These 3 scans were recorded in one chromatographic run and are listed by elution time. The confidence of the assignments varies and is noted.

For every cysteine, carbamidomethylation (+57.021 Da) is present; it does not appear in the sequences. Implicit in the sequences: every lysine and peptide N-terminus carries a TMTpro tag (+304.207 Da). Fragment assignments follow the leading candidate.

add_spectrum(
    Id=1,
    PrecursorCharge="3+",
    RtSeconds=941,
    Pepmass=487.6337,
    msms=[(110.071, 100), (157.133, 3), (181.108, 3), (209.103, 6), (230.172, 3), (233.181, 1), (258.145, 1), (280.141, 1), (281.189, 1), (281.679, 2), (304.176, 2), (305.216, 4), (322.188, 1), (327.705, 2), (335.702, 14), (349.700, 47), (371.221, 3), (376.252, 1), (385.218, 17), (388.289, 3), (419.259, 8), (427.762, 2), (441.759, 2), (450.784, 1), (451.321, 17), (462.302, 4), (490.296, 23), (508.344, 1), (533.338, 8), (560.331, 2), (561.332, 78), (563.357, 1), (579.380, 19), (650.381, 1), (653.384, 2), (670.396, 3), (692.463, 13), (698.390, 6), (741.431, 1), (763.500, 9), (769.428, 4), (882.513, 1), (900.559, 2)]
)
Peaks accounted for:
ion	m/z
y1 +K	451.321
y2 +Q	579.380
y3 +I	692.463
y4 +A	763.500
y5 +H	900.559
y5++	450.784
b1 +N	419.259
b2 +A	490.296
b3 +A	561.332
b4 +H	698.390
b4++	349.700
b5 +A	769.428
b5++	385.218
b6 +I	882.513
b6++	441.759
y2-NH3++	281.679
a2	462.302
a3	533.338
a4	670.396
a5	741.431
internal AH-CO	181.108
internal AH	209.103
internal AAH	280.141
internal HAI	322.188
H immonium	110.071
tag ion	305.216
Putative IDs: {"NAAHAIQK": "99%"}

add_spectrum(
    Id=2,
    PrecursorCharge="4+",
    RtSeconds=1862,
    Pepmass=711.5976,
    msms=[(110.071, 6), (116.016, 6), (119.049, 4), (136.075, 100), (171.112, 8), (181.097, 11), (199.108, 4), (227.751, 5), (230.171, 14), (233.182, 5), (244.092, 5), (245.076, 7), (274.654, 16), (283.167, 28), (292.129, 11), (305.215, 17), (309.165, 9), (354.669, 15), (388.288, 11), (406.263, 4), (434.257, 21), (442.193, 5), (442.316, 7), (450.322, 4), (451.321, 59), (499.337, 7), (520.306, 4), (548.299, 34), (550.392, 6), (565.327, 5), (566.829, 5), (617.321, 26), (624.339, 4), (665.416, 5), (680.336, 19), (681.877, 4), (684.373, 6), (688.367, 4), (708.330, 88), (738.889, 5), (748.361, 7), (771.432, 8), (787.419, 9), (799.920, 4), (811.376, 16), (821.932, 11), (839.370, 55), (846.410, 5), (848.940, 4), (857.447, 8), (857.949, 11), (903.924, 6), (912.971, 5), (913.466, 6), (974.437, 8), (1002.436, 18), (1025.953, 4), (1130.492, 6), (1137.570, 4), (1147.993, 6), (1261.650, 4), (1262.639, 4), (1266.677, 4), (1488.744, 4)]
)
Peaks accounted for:
ion	m/z
y1 +K	451.321
y2 +V	550.392
y3 +D	665.416
b12++	688.367
tag ion	305.215
Putative IDs: {"VGGGGTAGGDRWEGEDEDEDVK": "60%"}

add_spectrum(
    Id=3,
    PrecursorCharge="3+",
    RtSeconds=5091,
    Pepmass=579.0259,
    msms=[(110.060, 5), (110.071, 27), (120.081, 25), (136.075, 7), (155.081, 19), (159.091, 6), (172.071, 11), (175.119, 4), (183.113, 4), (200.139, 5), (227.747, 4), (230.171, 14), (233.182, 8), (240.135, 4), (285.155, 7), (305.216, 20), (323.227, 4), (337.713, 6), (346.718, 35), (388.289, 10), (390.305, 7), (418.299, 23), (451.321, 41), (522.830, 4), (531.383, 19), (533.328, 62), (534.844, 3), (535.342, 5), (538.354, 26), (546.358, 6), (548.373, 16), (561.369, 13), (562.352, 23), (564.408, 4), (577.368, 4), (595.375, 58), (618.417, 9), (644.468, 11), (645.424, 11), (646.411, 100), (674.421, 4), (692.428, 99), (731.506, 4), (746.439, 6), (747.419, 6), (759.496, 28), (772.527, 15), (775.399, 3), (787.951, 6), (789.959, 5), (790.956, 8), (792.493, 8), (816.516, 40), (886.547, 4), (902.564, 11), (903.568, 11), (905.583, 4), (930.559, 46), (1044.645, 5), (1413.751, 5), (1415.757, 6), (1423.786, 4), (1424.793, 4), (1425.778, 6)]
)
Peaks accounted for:
ion	m/z
y1 +K	451.321
y2 +S	538.354
y3 +G	595.375
y4 +P	692.428
y4++	346.718
b1 +L	418.299
b2 +D	533.328
b3 +L	646.411
b4 +L	759.496
b5 +G	816.516
b6 +N	930.559
y3-H2O	577.368
y4-H2O	674.421
y4-H2O++	337.713
a1	390.305
a3	618.417
a6	902.564
internal PG	155.081
internal GN	172.071
internal LGN	285.155
tag ion	305.216
a6 13C	903.568
Putative IDs: {"LDLLGNLPGSK": "99%"}

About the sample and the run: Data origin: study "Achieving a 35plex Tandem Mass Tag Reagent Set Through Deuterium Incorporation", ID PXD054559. The sample analysed here came from Homo sapiens. Sample details: material: cells. Protease: trypsin. Dissociation method: HCD.